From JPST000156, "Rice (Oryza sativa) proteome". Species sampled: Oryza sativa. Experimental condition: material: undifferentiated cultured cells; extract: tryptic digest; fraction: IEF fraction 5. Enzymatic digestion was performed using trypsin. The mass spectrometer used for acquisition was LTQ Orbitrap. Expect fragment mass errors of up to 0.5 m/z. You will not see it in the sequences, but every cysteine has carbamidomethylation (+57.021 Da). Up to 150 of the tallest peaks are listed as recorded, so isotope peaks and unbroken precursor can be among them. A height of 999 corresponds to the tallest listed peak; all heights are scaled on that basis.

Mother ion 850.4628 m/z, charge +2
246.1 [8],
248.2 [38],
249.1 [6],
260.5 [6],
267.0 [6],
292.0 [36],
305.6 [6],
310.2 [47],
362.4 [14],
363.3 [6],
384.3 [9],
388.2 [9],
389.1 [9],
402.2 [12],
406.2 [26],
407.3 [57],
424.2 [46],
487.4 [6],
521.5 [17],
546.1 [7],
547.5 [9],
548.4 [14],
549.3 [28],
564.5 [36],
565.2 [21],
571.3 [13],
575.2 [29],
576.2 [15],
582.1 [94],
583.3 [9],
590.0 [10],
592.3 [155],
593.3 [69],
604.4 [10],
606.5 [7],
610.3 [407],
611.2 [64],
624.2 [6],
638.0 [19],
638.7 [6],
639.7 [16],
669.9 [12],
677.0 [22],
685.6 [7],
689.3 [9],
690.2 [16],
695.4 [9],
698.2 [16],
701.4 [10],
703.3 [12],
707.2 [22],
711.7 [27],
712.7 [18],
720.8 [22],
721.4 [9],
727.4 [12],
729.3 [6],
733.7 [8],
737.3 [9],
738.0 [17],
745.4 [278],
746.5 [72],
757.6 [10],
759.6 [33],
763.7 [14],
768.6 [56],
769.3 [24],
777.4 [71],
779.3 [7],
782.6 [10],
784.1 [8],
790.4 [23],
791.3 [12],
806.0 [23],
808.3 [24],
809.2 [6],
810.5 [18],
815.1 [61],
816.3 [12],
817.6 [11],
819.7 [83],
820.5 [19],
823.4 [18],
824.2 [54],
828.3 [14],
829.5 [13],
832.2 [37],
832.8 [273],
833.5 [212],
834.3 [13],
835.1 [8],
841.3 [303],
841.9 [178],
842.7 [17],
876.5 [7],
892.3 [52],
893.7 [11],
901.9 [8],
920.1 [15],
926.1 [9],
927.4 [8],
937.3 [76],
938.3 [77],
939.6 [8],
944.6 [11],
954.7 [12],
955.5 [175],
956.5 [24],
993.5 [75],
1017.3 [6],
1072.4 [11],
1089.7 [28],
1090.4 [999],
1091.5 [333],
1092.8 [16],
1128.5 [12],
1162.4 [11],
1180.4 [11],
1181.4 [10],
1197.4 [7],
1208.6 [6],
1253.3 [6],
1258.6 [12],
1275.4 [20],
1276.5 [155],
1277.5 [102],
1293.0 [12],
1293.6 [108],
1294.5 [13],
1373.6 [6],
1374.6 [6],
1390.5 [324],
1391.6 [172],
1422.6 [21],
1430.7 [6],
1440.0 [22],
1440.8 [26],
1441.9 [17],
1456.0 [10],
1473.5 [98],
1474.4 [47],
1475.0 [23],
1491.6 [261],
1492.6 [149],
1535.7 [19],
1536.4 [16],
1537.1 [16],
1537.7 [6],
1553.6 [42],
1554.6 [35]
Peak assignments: b3-H2O = 292.0; b3 = 310.2; b4-H2O = 406.2; y3 = 407.3; b4 = 424.2; b5-H2O = 592.3; b5 = 610.3; b5 M+1 = 611.2; b6 = 707.2; y6 = 745.4; b7-H2O = 790.4; b7 = 808.3; b7 M+1 = 809.2; y13(2+) = 815.1; prec-H2O(2+) = 841.3; b8-H2O = 937.3; b8-NH3 = 938.3; b8 = 955.5; b8 M+1 = 956.5; y8 = 993.5; y9 = 1090.4; y9 M+1 = 1091.5; y10 or b11-NH3 = 1276.5; b11 = 1293.6; b11 M+1 = 1294.5; y11 = 1390.5; y11 M+1 = 1391.6; b12-H2O = 1422.6; b12 = 1440.8; b12 M+1 = 1441.9; y12 = 1491.6; y12 M+1 = 1492.6; b13 = 1553.6; b13 M+1 = 1554.6
Leading candidate: AHTNWPTFPQIFIK
Estimated probability: 0.99
Mods: none | Formula: C83H118N20O19 | Theoretical neutral mass: 1698.8882 Da | Precursor error: +13.4 ppm | Intensity explained: 62% | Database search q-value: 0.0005 | Order taken from the database: P9-I11